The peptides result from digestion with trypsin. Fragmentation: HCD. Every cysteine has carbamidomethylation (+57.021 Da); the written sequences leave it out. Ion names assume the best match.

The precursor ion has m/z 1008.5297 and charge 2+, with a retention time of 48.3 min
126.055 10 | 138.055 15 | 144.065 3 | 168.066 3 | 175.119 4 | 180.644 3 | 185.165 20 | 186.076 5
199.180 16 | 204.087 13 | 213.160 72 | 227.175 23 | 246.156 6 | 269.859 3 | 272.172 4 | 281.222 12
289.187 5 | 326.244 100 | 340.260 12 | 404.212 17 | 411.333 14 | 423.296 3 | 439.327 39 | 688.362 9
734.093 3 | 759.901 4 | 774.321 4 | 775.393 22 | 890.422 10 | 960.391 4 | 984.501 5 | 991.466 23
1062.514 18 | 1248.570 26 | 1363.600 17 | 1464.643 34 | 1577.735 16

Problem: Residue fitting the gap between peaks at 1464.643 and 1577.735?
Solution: The gap equals 113.092 and corresponds to leucine or isoleucine (L/I), which has a residue mass of 113.084.

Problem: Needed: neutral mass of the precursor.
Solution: Subtract 1.00728 from the m/z and multiply the result by 2: 2015.045 Da.

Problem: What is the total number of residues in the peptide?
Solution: Length: 20 residues.

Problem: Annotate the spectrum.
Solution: y3 (289.187), y4 (404.212), y7 (688.362), y8 (775.393), y9 (890.422), y10 (991.466), y11 (1062.514), y13 (1248.570), y14 (1363.600), y15 (1464.643), y16 (1577.735), b2 (213.160), b3 (326.244), b4 (439.327), a2 (185.165), a4 (411.333), internal-LI-28 (199.180), internal-LI (227.175), internal-LII (340.260)

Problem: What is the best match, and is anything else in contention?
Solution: VLIIITDGEATDSGNIDAAK
Assignment confidence: almost certain

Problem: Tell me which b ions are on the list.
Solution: b2, b3 and b4.